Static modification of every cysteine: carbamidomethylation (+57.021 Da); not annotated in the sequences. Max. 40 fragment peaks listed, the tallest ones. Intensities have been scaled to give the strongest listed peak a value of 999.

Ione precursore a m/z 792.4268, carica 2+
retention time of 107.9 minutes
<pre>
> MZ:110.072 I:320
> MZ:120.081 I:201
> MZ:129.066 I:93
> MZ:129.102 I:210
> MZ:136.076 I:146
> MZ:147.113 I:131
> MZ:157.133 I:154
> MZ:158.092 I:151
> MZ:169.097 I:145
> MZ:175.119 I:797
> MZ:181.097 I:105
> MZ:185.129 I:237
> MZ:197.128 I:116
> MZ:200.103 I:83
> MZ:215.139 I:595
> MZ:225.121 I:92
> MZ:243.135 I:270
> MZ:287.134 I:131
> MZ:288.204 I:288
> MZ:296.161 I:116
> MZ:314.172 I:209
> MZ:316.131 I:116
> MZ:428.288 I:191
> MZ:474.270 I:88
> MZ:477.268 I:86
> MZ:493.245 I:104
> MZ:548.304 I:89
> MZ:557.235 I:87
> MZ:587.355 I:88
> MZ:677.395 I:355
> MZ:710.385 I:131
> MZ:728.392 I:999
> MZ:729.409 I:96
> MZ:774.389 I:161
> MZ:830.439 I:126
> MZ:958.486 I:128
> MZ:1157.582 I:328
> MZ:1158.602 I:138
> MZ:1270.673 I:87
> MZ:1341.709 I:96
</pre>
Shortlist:
* EIALAQQNELGELR: confident
PTMs: none
Molecular formula: C67H114N20O24
Calculated mass: 1582.8315 Da
Precursor error: +4.8 ppm
Explained intensity: 49%
Cleavages seen: 9 of 13
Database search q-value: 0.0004
Marked peaks:
<pre>
> MZ:110.072 I:320 ann:?
> MZ:120.081 I:201 ann:?
> MZ:129.066 I:93 ann:?
> MZ:129.102 I:210 ann:?
> MZ:136.076 I:146 ann:?
> MZ:147.113 I:131 ann:?
> MZ:157.133 I:154 ann:internal IA-CO
> MZ:158.092 I:151 ann:y1-NH3
> MZ:169.097 I:145 ann:?
> MZ:175.119 I:797 ann:y1
> MZ:181.097 I:105 ann:?
> MZ:185.129 I:237 ann:internal IA
> MZ:197.128 I:116 ann:?
> MZ:200.103 I:83 ann:internal AQ
> MZ:215.139 I:595 ann:a2
> MZ:225.121 I:92 ann:b2-H2O
> MZ:243.135 I:270 ann:b2
> MZ:287.134 I:131 ann:?
> MZ:288.204 I:288 ann:y2
> MZ:296.161 I:116 ann:b3-H2O
> MZ:314.172 I:209 ann:b3
> MZ:316.131 I:116 ann:?
> MZ:428.288 I:191 ann:?
> MZ:474.270 I:88 ann:y4
> MZ:477.268 I:86 ann:?
> MZ:493.245 I:104 ann:?
> MZ:548.304 I:89 ann:?
> MZ:557.235 I:87 ann:?
> MZ:587.355 I:88 ann:y5
> MZ:677.395 I:355 ann:?
> MZ:710.385 I:131 ann:?
> MZ:728.392 I:999 ann:?
> MZ:729.409 I:96 ann:?
> MZ:774.389 I:161 ann:?
> MZ:830.439 I:126 ann:y7
> MZ:958.486 I:128 ann:y8
> MZ:1157.582 I:328 ann:y10
> MZ:1158.602 I:138 ann:?
> MZ:1270.673 I:87 ann:y11
> MZ:1341.709 I:96 ann:y12
</pre>

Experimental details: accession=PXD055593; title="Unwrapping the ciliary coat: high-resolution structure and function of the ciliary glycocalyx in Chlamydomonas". Sampled organism(s): Chlamydomonas reinhardtii. Conditions of this sample: strain: M32; genotype: wild type; material: isolated cilia. enzyme=trypsin. Run on Q Exactive HF, fragmented with HCD.